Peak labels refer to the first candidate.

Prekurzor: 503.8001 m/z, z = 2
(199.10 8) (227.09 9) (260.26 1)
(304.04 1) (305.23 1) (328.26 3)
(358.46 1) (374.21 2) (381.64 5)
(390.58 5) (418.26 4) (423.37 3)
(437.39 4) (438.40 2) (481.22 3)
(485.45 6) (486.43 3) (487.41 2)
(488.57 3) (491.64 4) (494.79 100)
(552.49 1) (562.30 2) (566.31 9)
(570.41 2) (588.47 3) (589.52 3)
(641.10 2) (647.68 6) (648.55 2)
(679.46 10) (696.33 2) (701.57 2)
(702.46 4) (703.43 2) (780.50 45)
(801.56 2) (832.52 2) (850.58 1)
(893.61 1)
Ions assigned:
y3 +YVR: 437.39
y4 +E: 566.31
y5 +L: 679.46
y6 +T: 780.50
b2 +LL: 227.09
b3 +T: 328.26
b5 +LE: 570.41
b7 +YV: 832.52
b4-H2O: 423.37
p-H2O²⁺: 494.79
Assignment: LLTLEYVR (99%)
Molecular formula: C47H79N11O13; Theoretical neutral mass: 1005.5859 Da; Error: -0.2 ppm; Protein: UDP-glucose 4-epimerase (capE, A0A0H3K6B9); Location: 324-331; Organism: Staphylococcus aureus; Neutral mass: 1005.586 Da; Order not shown by the fragments: Y6-V7

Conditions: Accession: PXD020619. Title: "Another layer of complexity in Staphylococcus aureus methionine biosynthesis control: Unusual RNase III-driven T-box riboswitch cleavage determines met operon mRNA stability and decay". Species: Staphylococcus aureus subsp. aureus str. Newman. Experimental condition: strain: Newman; material: cells; medium: chemically defined medium without methionine; treatment: methionine addition after methionine deprivation; dose: 10 mM methionine. Digest: trypsin. Fragment masses are of low resolution, good to about 0.5 m/z.